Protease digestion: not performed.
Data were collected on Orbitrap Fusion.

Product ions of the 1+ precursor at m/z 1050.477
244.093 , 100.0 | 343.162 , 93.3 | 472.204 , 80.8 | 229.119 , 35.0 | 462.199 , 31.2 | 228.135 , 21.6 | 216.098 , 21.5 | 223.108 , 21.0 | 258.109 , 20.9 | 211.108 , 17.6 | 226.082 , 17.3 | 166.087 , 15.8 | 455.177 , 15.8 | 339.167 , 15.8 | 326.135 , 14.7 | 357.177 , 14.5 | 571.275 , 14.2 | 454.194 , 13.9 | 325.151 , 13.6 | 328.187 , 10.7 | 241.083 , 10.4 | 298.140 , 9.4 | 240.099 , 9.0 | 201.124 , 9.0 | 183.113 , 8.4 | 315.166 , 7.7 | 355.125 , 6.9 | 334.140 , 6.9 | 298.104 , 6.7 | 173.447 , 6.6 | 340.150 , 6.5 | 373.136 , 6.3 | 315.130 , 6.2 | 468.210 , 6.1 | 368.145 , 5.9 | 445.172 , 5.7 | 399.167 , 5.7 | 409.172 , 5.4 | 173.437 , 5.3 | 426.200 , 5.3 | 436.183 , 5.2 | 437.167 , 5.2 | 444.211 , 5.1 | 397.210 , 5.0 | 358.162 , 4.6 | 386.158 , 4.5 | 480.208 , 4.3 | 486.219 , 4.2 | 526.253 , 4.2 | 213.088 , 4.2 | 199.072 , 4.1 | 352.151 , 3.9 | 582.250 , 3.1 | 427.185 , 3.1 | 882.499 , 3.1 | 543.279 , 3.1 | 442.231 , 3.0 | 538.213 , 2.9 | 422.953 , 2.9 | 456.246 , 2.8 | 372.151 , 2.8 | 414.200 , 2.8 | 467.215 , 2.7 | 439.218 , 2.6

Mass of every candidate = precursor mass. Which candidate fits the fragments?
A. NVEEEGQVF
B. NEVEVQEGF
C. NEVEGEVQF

Choice B (NEVEVQEGF). Looking at matched b and y ions, we get 3 for A, 8 for B and 4 for C.

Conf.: high
Peak labels:
166.087 y1
223.108 y2
352.151 y3
480.208 y4
244.093 b2
343.162 b3
472.204 b4
571.275 b5
334.140 y3-H2O
462.199 y4-H2O
454.194 b4-H2O
455.177 b4-NH3
216.098 a2
315.166 a3
444.211 a4
543.279 a5
201.124 internal EV-CO
211.108 internal EV-H2O
228.135 internal VQ
229.119 internal EV
240.099 internal QE-H2O
258.109 internal QE
315.130 internal QEG
328.187 internal VEV
339.167 internal EVQ-H2O
340.150 internal EVE-H2O
357.177 internal EVQ
358.162 internal EVE
414.200 internal VQEG
456.246 internal VEVQ
486.219 internal EVQE